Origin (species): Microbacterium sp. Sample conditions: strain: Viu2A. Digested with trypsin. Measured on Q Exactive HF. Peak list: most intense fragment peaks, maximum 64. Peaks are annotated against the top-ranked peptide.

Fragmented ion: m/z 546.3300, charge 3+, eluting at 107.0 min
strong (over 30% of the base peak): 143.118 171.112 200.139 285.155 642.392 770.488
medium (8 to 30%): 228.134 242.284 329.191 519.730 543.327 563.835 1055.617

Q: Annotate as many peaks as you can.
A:
329.191  y3
543.327  y5
642.392  y6
770.488  y7
1055.617  y10
563.835  y11(2+)
171.112  b2
285.155  b3
143.118  a2
200.139  int. LN-CO
228.134  int. LN

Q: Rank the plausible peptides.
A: GLNILADAVKVTLGPR
Confidence in the match: near certain

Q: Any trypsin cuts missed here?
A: Yes, 1; the enzyme did not cut after K10.

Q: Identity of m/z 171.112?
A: Ion b2 is the peak at m/z 171.112: the first 2 residues (GL), charge 1+.